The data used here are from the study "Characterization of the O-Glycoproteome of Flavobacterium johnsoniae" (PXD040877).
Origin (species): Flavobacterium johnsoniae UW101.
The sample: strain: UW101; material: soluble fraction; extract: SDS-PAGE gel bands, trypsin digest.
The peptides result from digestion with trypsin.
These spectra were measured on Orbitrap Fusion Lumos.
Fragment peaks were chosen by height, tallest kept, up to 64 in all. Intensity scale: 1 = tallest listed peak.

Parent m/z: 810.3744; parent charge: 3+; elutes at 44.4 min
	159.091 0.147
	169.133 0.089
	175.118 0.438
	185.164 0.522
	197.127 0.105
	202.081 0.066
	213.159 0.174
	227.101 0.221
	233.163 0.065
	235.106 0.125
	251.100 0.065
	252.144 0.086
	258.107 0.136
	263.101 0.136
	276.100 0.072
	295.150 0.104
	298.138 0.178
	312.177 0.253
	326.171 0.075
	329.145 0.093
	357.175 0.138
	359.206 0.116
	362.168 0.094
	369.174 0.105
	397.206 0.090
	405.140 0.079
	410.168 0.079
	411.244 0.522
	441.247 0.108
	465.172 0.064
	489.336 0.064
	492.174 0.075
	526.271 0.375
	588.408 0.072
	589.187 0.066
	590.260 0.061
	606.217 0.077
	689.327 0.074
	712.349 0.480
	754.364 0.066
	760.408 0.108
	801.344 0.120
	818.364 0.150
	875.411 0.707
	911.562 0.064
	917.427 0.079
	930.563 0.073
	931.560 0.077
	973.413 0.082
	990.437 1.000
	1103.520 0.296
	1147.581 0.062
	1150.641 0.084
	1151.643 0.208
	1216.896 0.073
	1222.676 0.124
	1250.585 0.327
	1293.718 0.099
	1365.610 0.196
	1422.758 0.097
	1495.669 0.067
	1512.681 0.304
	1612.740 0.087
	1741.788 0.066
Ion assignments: y1 at 175.12; y2 at 312.18; y3 at 411.24; y4 at 526.27; y5 at 712.35; y6 at 875.41; y7 at 990.44; y8 at 1103.52; y9 at 1250.59; y10 at 1365.61; y11 at 1512.68; b2 at 213.16; b6 at 689.33; b7 at 818.36; b8 at 917.43; y2-17 at 295.15; y7-17 at 973.41; y11-17 at 1495.67; b4-17 at 397.21; b7-64 at 754.36; b7-17 at 801.34; a2 at 185.16; internal NS at 202.08; internal FD-28 at 235.11; internal QE at 258.11; internal FD at 263.10; internal M[Oxidation]Q at 276.10; internal QEV at 357.18; internal VFD at 362.17; internal M[Oxidation]QE at 405.14; internal FDF at 410.17; internal DYW at 465.17; internal SM[Oxidation]QE at 492.17; immonium W at 159.09
Proposed peptide: LVNSM[Oxidation]QEVFDFIDYWDVHR
Probability: 99%
Cleavages seen: 14 of 18
Protein: DNA ligase (ligA, A5FE87)
Taxon: Flavobacterium johnsoniae
Observed mass: 2428.101 Da